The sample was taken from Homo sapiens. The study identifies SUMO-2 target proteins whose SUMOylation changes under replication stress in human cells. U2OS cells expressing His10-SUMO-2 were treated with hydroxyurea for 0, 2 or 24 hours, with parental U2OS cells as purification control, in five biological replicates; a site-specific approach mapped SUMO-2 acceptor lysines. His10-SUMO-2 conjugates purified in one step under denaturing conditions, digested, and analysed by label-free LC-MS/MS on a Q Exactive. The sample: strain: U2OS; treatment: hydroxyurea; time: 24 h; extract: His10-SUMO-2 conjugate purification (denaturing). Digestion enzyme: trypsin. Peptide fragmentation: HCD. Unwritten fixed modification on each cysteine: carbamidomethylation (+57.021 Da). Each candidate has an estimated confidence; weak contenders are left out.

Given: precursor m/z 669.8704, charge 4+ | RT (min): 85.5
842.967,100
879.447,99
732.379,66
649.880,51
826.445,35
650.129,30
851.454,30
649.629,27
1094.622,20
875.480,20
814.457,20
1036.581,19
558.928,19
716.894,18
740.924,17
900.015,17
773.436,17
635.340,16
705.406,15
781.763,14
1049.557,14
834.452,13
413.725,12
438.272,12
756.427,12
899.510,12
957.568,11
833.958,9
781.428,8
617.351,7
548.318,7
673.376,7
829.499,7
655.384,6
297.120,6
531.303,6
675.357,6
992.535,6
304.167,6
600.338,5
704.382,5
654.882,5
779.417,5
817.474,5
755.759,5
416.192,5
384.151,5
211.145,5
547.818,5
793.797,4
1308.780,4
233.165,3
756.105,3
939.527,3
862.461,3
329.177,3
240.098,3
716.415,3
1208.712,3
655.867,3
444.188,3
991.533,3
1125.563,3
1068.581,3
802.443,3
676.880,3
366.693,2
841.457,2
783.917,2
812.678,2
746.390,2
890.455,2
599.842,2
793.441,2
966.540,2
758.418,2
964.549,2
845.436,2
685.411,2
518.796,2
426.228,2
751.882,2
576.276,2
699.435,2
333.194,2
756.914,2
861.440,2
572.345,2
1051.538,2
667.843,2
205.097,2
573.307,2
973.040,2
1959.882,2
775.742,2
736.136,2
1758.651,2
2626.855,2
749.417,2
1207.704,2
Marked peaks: 205.097 is internal-GF, 329.177 is b6-18^2, 333.194 is y2, 366.693 is b7^2, 531.303 is b4, 547.818 is y8^2, 617.351 is y4, 654.882 is y10^2, 655.384 is y10^2 iso1, 675.357 is b6, 704.382 is a7, 705.406 is y11^2, 716.415 is y5, 732.379 is b7, 740.924 is y12^2, 814.457 is y13^2, 829.499 is y6, 833.958 is y14-18^2, 834.452 is y14-17^2, 842.967 is y14^2, 851.454 is b16-18^2, 861.440 is b8-18, 879.447 is b8, 899.510 is y15^2, 900.015 is y15^2 iso1, 957.568 is y7, 973.040 is y16^2, 992.535 is b9, 1049.557 is b10, 1094.622 is y8, 1207.704 is y9
Best match: RFLNSGGFIGFATTIHQIVRQWK - 99%
Modifications: none
Formula: C125H190N36O30
Explained intensity: 52%
Species: Homo sapiens
Observed mass: 2675.452 Da